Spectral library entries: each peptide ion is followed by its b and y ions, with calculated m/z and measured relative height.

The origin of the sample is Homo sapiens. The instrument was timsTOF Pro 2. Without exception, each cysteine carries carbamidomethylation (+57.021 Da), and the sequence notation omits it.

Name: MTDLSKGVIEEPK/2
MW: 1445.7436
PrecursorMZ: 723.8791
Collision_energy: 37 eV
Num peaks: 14
244.166 89 y2
348.122 20 b3
461.206 62 b4
548.238 89 b5
615.335 76 y5
714.403 18 y6
733.355 42 b7
771.425 55 y7
832.423 96 b8
899.520 100 y8
945.507 38 b9
986.552 51 y9
1203.593 60 b11
1315.710 18 y12

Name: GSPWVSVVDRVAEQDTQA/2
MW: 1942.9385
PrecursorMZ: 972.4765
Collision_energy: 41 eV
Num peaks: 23
218.114 39 y2
319.161 100 y3
428.193 86 b4
434.188 34 y4
527.261 16 b5
562.247 33 y5
614.293 30 b6
691.289 47 y6
713.362 30 b7
762.326 34 y7
812.430 41 b8
1017.496 62 y9
1083.558 32 b10
1132.523 84 y10
1182.627 43 b11
1231.591 26 y11
1253.664 38 b12
1330.660 13 y12
1382.706 13 b13
1417.692 32 y13
1510.765 49 b14
1516.760 29 y14
1625.792 13 b15

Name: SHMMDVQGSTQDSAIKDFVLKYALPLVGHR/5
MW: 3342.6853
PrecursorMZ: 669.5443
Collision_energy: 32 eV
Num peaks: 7
225.098 100 b2
369.199 51 y3
577.346 14 y10 2+
581.352 39 y5
602.206 24 b5
678.405 49 y6
1153.684 11 y10

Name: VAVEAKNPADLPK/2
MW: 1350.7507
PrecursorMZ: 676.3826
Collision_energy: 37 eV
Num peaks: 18
244.166 85 y2
270.181 62 b3
357.250 93 y3
399.224 47 b4
470.261 16 b5
472.277 15 y4
543.314 75 y5
598.356 30 b6
640.366 100 y6
712.399 31 b7
754.409 28 y7
880.489 13 b9
882.504 83 y8
953.541 11 y9
995.516 23 b10
1082.584 11 y10
1108.600 32 b11
1181.652 48 y11

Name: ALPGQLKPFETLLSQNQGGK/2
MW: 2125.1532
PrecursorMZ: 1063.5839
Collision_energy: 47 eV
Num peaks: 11
467.261 100 b5
503.257 37 y5
580.345 15 b6
631.316 70 y6
708.440 40 b7
805.493 69 b8
944.516 34 y9
1295.736 16 b12
1408.820 42 b13
1418.727 36 y13
1546.822 15 y14

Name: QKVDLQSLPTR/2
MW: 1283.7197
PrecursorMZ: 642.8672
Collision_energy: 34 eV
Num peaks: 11
356.229 100 b3
373.219 99 y3
471.256 36 b4
486.303 16 y4
573.336 70 y5
584.340 32 b5
701.394 44 y6
814.478 26 y7
912.515 7 b8
929.505 40 y8
1028.573 40 y9

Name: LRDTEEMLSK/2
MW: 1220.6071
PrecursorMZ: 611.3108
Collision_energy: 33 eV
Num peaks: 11
234.145 100 y2
347.229 34 y3
385.219 63 b3
478.269 71 y4
607.312 53 y5
615.310 15 b5
744.352 37 b6
875.393 99 b7
952.429 15 y8
988.477 16 b8
1075.509 41 b9

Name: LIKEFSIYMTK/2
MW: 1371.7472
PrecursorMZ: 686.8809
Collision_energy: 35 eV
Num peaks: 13
227.175 34 b2
248.160 50 y2
355.270 54 b3
379.201 100 y3
484.313 70 b4
542.264 57 y4
655.348 35 y5
718.413 32 b6
742.380 92 y6
831.497 34 b7
889.449 50 y7
1018.491 69 y8
1146.586 78 y9

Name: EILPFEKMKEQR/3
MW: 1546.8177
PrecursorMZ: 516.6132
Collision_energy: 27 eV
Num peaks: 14
243.134 43 b2
303.178 22 y2
410.229 97 y6 2+
432.220 25 y3
474.750 36 y7 2+
548.284 93 y8 2+
560.315 43 y4
596.811 91 y9 2+
653.353 100 y10 2+
691.356 40 y5
709.895 35 y11 2+
819.451 10 y6
948.493 42 y7
1095.562 9 y8

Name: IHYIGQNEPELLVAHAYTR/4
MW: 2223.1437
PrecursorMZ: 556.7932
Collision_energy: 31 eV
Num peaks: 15
251.150 100 b2
409.219 77 y7 2+
414.214 60 b3
510.267 98 y4
522.303 25 y9 2+
527.298 11 b4
584.319 32 b5
647.326 61 y5
712.378 14 b6
718.363 28 y6
817.432 11 y7
826.421 26 b7
930.516 41 y8
955.463 23 b8
1043.600 11 y9

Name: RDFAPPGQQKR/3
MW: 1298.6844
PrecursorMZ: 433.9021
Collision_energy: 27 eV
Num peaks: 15
272.135 17 b2
303.214 5 y2
308.680 7 y5 2+
357.206 10 y6 2+
405.733 4 y7 2+
419.204 33 b3
431.272 12 y3
490.241 100 b4
559.331 5 y4
587.294 7 b5
616.353 41 y5
684.346 4 b6
713.405 35 y6
741.368 2 b7
810.458 8 y7

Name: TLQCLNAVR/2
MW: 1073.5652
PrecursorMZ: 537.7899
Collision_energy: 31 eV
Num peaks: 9
274.187 30 y2
345.224 35 y3
459.267 56 y4
503.228 26 b4
572.352 60 y5
732.382 100 y6
860.441 58 y7
900.461 7 b8
973.525 15 y8